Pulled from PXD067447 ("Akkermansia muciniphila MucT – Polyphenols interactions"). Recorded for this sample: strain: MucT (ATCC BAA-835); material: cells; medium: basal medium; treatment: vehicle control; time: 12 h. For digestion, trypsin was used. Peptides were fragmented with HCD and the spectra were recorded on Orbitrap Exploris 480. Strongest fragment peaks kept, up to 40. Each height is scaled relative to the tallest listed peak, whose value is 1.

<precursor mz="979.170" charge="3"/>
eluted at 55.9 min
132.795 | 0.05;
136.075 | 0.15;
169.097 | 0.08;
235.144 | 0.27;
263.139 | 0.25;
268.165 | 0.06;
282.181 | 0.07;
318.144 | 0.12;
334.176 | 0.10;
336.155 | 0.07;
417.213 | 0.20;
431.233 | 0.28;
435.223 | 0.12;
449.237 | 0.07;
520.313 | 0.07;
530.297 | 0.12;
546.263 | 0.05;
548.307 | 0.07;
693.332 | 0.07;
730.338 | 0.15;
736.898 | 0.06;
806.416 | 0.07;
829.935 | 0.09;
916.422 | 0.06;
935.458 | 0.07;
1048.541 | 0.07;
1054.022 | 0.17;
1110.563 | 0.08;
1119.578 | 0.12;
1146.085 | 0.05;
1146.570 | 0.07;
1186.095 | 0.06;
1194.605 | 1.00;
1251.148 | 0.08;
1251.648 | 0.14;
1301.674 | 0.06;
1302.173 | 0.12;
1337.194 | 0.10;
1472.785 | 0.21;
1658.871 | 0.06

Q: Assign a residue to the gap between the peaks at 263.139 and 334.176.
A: Subtraction gives 71.037, which matches the residue mass of alanine (A) (71.037).

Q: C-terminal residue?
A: Arginine, i.e. R.

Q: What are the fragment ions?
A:
y5	431.233
y6 +D	546.263
y7 +F	693.332
y8 +L	806.416
y9 +E	935.458
y10 +L	1048.541
y11 +A	1119.578
y14 +PQK	1472.785
y14++	736.898
y15 +W	1658.871
y15++	829.935
y19++	1054.022
y20++ +I	1110.563
y21++ +A	1146.085
y22++ +P	1194.605
y23++ +L	1251.148
y24++ +T	1301.674
y25++ +A	1337.194
b2 +VY	263.139
b3 +A	334.176
b4 +T	435.223
b5 +L	548.307
y22-NH3++	1186.095
b4-H2O	417.213
b5-H2O	530.297
a2	235.144
a5	520.313
internal PA	169.097
internal LPA	282.181
internal YAT-H2O	318.144
internal YAT	336.155
internal YATL	449.237
immonium Y	136.075
y23++ isotope	1251.648
y24++ isotope	1302.173

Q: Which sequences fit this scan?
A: VYATLPAIFGEDWPQKALELFDAGGAR - 0.99